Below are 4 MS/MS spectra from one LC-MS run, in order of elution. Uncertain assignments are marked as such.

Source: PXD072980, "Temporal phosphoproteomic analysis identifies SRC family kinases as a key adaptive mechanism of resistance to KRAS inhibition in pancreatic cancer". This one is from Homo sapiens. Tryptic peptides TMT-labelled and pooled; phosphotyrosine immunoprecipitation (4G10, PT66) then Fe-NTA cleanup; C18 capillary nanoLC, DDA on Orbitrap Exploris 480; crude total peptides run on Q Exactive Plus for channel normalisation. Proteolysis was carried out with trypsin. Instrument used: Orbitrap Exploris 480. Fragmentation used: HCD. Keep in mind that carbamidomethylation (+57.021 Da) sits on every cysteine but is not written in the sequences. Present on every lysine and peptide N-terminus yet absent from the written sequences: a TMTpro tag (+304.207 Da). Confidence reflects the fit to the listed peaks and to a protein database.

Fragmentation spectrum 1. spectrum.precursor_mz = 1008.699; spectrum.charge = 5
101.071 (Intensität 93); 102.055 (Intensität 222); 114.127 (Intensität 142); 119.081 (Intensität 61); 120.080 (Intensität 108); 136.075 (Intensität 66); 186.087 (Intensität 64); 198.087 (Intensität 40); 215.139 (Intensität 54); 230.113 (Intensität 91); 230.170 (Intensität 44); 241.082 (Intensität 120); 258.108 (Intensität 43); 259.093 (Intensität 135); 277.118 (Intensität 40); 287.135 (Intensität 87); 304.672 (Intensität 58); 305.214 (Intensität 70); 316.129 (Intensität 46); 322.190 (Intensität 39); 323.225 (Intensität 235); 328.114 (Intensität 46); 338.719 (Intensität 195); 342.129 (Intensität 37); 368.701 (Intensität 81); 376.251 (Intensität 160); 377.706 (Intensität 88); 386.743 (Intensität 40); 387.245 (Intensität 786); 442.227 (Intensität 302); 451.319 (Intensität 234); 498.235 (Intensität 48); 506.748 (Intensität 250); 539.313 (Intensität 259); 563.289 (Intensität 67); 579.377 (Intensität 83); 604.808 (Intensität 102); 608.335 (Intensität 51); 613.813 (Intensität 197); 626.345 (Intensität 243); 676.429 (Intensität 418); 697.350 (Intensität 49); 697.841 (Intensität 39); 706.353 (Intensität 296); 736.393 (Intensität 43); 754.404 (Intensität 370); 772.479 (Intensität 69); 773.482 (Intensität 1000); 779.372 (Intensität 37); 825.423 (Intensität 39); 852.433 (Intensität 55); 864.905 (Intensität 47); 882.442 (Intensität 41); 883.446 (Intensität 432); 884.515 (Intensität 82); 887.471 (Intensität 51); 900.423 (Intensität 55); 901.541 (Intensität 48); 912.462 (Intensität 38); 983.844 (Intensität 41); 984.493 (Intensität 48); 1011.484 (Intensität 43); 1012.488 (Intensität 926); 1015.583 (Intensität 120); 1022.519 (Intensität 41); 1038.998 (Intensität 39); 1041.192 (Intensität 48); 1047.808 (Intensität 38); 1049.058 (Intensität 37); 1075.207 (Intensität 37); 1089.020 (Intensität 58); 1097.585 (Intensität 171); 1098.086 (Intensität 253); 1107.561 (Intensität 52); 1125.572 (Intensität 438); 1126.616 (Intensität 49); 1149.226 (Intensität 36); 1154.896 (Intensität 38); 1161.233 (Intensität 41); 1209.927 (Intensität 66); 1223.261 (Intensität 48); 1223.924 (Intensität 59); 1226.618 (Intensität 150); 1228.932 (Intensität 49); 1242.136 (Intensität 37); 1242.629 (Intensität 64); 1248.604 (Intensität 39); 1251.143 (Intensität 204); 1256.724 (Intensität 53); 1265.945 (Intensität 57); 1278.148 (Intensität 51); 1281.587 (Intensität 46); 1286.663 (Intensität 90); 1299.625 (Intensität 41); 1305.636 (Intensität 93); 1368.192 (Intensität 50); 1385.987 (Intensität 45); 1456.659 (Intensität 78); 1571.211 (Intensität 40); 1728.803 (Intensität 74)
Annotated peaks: b4 773.482, b15++ 1012.488, b7 1125.572, y1 451.319, imm(E) 102.055, imm(Q) 101.071, y31+++ 1305.636, b5-NH3 884.515, whole tag 305.214, imm(Y) 136.075, b7-H2O 1107.561, b5 901.541
Plausible peptides: {"VLQQQGS(+79.97)QERSPGLMSEDSN(+0.98)LHYADIQVCSRPHAREVK": 0.25, "VLQQQGSQERSPGLMSEDSNLHY(+79.97)ADIQVCSRPHAREVK at M+1": 0.20, "VLQQQGS(+79.97)QERSPGLMSEDSNLHYADIQ(+0.98)VCSRPHAREVK": 0.05, "VLQQQGS(+79.97)Q(+0.98)ERSPGLMSEDSNLHYADIQVCSRPHAREVK": 0.05}
Neutral mass: 5038.459 Da

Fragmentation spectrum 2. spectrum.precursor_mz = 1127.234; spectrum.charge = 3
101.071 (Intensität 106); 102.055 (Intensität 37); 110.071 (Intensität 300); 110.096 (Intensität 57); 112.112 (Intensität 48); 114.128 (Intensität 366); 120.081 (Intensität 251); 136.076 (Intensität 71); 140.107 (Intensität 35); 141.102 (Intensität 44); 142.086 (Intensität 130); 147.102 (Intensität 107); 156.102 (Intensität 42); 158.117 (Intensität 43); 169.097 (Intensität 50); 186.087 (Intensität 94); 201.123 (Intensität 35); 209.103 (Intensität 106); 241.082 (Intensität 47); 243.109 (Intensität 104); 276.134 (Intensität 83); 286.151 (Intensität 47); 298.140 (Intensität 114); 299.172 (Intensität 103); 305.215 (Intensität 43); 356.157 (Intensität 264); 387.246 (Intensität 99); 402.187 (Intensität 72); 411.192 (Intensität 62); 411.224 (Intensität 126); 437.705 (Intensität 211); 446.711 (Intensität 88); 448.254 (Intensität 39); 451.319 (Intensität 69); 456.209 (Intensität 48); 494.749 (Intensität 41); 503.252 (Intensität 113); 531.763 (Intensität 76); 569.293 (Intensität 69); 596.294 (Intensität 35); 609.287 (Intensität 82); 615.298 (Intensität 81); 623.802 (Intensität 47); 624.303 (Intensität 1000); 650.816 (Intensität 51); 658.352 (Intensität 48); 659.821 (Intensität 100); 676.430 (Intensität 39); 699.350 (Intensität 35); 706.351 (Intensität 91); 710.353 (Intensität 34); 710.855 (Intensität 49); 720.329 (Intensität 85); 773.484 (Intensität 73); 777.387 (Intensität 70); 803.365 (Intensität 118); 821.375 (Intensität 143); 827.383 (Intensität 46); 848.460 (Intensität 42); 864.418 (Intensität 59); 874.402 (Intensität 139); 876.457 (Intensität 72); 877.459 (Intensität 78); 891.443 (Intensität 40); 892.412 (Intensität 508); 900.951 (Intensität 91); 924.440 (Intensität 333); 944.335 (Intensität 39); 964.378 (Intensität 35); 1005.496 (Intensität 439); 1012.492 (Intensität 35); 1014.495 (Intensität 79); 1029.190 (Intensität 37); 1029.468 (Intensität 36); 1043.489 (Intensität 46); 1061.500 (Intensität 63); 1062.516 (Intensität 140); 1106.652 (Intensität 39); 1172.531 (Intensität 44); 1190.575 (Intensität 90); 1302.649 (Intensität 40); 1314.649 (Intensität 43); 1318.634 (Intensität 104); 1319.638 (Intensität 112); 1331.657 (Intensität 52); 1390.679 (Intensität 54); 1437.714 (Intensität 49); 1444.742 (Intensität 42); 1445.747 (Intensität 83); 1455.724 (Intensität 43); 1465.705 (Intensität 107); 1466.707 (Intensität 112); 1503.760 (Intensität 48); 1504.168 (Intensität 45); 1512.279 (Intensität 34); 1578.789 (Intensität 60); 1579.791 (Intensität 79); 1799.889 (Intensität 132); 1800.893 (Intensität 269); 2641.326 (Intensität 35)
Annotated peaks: b5 892.412, b6 1005.496, y8 924.440, imm(H) 110.071, y16 isotope 1800.893, y3 356.157, imm(F) 120.081, b4 821.375, b7 1062.516, b5-H2O 874.402, y16 1799.889, internal-LPAE 411.224, b4-H2O 803.365, internal-PAE 298.140, b11 isotope 1466.707, b10 isotope 1319.638, b11 1465.705, imm(Q) 101.071, internal-GQG 243.109, b10 1318.634, internal-LGQ 299.172, internal-PETQIH 706.351, b8 1190.575, b3 720.329, internal-GAF 276.134, b12 isotope 1579.791, imm(Y) 136.076, internal-PETQI 569.293, y9 1061.500, b12 1578.789, a5 864.418, b22-H2O++ 1331.657, a11 1437.714, internal-PETQ 456.209, y9-H2O 1043.489, y7 827.383, y10-NH3 1172.531, whole tag 305.215, y11 1302.649, y16-H2O++ 891.443, imm(E) 102.055, y25-NH3 2641.326
Plausible peptides: {"TY(+79.97)ATALGQGAFLPAELSLQHPETQIHAE at M+2": 0.99}
Explained intensity: 52%; Neutral mass: 3378.680 Da (M+2 peak)

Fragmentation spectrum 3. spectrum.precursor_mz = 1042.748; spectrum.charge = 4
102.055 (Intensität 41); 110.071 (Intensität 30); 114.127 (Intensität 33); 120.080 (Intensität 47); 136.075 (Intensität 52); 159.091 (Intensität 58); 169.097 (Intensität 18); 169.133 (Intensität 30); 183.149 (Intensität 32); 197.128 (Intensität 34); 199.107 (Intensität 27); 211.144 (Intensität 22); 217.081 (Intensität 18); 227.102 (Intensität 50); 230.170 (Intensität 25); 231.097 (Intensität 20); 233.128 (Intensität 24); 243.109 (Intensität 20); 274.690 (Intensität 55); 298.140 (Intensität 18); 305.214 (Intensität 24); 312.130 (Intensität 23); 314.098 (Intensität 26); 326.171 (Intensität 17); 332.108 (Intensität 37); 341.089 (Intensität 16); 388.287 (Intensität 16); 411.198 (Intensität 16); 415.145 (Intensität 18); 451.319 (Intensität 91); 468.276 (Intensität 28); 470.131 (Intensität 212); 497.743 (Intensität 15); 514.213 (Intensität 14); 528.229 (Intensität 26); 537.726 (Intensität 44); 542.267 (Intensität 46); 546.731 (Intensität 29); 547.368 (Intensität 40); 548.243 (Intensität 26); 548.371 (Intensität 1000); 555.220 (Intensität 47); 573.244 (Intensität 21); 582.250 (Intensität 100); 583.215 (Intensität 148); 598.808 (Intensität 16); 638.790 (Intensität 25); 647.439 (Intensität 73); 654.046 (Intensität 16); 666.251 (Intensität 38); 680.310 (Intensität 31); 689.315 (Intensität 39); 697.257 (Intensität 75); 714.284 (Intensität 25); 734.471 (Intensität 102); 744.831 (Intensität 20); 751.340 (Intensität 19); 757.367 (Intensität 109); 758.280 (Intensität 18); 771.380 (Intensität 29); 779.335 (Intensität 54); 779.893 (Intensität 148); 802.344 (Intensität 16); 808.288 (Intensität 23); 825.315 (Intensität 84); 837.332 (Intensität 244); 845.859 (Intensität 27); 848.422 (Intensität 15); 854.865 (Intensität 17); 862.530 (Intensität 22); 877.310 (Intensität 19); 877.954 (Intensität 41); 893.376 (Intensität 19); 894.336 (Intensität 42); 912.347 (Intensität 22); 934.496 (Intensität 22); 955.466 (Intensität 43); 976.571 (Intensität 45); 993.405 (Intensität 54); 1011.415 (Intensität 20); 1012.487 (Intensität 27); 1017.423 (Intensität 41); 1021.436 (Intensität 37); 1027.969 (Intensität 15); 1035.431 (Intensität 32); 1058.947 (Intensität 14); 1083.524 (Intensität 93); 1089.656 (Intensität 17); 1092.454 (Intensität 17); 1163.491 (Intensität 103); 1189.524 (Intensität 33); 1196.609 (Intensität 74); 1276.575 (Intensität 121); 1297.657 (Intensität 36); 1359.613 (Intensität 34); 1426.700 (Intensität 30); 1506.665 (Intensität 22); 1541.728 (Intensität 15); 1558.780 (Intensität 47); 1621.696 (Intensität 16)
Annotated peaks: y2 548.371, b4 837.332, internal-PEY(+79.97) 470.131, internal-PEY(+79.97)I 583.215, y10++ 779.893, b9 1276.575, b8 1163.491, y4 734.471, y1 451.319, internal-PEY(+79.97)INQ 825.315, internal-PEY(+79.97)IN 697.257, y3 647.439, y2++ 274.690, internal-PVPEY(+79.97)I 779.335, imm(Y) 136.075, internal-PE 227.102, imm(F) 120.080, y10 1558.780, y6 976.571, imm(E) 102.055, y12++ 877.954, b6-H2O 1017.423, internal-PVPEY(+79.97) 666.251, internal-EDS 332.108, b10-H2O 1359.613, internal-PV 197.128, b6 1035.431, internal-LP-CO 183.149, internal-PV-CO 169.133, y10-NH3++ 771.380, internal-PT 199.107, b1 548.243, internal-EDS-H2O 314.098, whole tag 305.214, y5 862.530, b11 1506.665, internal-LP 211.144, y13++ 934.496, internal-TE 231.097, internal-NQ 243.109, internal-DT 217.081, internal-VPE 326.171, b7 1092.454, y7 1089.656, b12 1621.696
Plausible peptides: {"Y(+79.97)SSDPTGALTEDSIDDTFLPVPEY(+79.97)INQSVPK at M+1": 0.99}
Explained intensity: 67%; Neutral mass: 4166.963 Da (M+1 peak)

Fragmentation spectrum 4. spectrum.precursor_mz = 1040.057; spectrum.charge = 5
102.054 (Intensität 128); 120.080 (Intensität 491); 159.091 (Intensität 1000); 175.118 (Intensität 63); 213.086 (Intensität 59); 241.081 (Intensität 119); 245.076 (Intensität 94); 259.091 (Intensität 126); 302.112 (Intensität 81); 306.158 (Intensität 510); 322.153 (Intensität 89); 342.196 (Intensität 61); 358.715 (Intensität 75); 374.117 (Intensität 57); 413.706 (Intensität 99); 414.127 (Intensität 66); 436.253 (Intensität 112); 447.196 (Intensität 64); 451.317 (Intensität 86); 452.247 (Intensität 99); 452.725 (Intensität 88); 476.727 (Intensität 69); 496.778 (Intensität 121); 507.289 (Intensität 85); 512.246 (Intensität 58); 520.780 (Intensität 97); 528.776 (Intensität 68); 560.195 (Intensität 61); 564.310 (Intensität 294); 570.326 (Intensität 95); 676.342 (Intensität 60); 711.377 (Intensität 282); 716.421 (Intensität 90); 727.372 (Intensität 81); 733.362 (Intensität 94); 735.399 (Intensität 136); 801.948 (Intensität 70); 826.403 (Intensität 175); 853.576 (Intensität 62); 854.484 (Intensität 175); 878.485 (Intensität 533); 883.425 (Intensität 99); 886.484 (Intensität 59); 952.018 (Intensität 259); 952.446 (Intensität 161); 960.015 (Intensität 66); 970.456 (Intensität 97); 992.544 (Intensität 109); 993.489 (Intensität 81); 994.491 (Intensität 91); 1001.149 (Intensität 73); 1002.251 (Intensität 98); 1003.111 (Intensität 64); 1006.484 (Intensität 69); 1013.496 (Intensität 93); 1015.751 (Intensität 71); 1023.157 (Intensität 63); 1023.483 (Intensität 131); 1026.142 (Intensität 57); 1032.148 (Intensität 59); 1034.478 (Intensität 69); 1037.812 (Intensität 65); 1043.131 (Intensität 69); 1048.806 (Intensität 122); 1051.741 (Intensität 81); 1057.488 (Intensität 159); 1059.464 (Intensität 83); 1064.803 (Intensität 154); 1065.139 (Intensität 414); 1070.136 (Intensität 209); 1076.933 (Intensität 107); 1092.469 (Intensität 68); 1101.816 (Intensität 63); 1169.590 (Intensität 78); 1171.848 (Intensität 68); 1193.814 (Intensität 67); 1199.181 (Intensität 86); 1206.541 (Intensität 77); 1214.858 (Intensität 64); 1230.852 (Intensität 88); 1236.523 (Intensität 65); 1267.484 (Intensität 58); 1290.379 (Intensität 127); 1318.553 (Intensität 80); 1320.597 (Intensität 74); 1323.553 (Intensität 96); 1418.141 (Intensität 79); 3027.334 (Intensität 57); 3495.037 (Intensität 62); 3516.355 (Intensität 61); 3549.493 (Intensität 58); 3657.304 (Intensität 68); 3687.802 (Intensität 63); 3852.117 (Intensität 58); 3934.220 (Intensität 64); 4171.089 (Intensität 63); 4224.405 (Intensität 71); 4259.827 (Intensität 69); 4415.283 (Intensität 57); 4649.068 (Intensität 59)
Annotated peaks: imm(W) 159.091, y14++ 878.485, y2 306.158, imm(F) 120.080, y24+++ isotope 1065.139, b3 564.310, b4 711.377, y15++ 952.018, b5 826.403, b7-H2O 952.446, y24+++ 1064.803, b8-H2O 1023.483, imm(E) 102.054, internal-EE 259.091, internal-EE-H2O 241.081, b1 436.253, b6 883.425, y10++ 520.780, b7 970.456, internal-DE 245.076, y7 733.362, internal-PGKE 716.421, b2 507.289, y11 1169.590, internal-PPDH 447.196, y1 175.118, y6 676.342, internal-PD 213.086, internal-DEE 374.117
Plausible peptides: {"MAGFDGSAW(+15.99)DEEEEEPPDHQY(+79.97)Y(+79.97)NDFPGKEPPLGGVVDMR at M+1": 0.60, "MAGFDGSAWDEEEEEPPDH(+15.99)QY(+79.97)Y(+79.97)NDFPGKEPPLGGVVDMR at M+1": 0.15, "MAGFDGSAWDEEEEEPPDHQY(+79.97)Y(+79.97)NDFP(+15.99)GKEPPLGGVVDMR at M+1": 0.05}
The doubt is over which residue is modified.
Neutral mass: 5195.249 Da (M+1 peak)